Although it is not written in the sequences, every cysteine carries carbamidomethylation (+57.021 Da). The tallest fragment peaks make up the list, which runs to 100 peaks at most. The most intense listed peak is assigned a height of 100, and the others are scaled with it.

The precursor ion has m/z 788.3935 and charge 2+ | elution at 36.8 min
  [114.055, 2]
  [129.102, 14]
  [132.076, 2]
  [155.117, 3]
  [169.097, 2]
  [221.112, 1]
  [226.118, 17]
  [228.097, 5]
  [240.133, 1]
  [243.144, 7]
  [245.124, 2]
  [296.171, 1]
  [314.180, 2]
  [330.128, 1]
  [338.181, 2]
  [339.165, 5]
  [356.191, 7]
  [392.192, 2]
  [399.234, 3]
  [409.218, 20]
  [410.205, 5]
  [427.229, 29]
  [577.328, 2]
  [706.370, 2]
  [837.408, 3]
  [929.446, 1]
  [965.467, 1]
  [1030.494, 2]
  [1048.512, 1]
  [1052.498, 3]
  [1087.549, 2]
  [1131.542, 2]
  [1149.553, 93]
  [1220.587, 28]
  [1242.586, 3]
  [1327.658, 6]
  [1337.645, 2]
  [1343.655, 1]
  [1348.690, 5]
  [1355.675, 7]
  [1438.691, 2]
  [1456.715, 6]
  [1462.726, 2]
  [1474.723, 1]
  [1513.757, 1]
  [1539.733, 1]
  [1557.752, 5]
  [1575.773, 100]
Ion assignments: y_2 221.112; y_5 577.328; y_6 706.370; y_7 837.408; y_8 965.467; y_9 1052.498; y_10 1149.553; y_11 1220.587; y_12 1348.690; y_13 1462.726; b_1 114.055; b_2 228.097; b_3 356.191; b_4 427.229; b_11 1242.586; b_12 1355.675; b_13 1456.715; y_10-H2O 1131.542; b_3-H2O 338.181; b_3-NH3 339.165; b_4-H2O 409.218; b_4-NH3 410.205; a_4 399.234; precursor 1575.773; internal AP 169.097; internal NK 243.144; internal NKA 314.180
What it could be: {"[Acetyl]-ANKAPSQMERSITT": "confident"}
Elemental formula: C64H110N20O24S
Cleavages seen: 12 of 13
Protein: Protein S100-A9 (S100a9, P31725)
Location: 2-15
Species: Mus musculus
Stretches of unproven order: R10-S11

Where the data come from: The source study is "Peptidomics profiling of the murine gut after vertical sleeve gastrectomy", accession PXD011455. The sample derives from Mus musculus. Conditions of this sample: extract: 80% acetonitrile supernatant, HLB solid phase extraction, reduced and alkylated peptides. No protease was added before measurement. These spectra were measured on Q Exactive.